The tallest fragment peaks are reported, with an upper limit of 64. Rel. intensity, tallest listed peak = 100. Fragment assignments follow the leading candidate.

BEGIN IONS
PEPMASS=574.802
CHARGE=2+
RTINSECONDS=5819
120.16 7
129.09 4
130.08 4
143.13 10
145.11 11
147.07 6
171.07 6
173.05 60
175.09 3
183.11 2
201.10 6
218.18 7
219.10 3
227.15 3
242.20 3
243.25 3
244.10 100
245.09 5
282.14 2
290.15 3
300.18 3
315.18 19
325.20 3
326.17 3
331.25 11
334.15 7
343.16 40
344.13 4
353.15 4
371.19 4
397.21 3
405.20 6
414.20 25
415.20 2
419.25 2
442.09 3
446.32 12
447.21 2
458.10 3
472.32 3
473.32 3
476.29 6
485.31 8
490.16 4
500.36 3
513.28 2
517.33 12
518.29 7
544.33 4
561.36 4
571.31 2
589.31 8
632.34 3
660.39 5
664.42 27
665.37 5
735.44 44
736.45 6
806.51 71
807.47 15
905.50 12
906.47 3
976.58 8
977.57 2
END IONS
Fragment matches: 120.16 [Imm-F] | 129.09 [y(1)-H2O] | 143.13 [a(2)] | 147.07 [y(1)] | 171.07 [b(2)] | 315.18 [a(4) or y(3)-H2O] | 325.20 [b(4)-H2O] | 343.16 [b(4)] | 414.20 [b(5)] | 415.20 [b(5)+i] | 500.36 [y(5)-NH3] | 517.33 [y(5)] | 561.36 [b(6)] | 571.31 [y(6)-NH3] | 632.34 [b(7)] | 735.44 [y(7)] | 736.45 [y(7)+i] | 806.51 [y(8)] | 807.47 [y(8)+i]
Peptide: GLDGAFASPSVK, 98%
Molecular formula: C51H81N13O17
Bond coverage: 6 of 11
Protein: Site-specific integrase (E0H31_27265, A0A8G2IVT6)
Location: 151-162
Precursor neutral mass: 1147.589 Da
Stretches of unproven order: G1-L2, D3-G4, S8-V11

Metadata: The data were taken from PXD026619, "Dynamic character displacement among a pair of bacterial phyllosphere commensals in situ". Species listed for the study: Rhizobium sp. Leaf68 and Sphingomonas sp. Leaf257. Proteins were digested with trypsin. Precursors were fragmented using HCD; instrument: Orbitrap Fusion. Expect fragment mass errors of up to 0.5 m/z.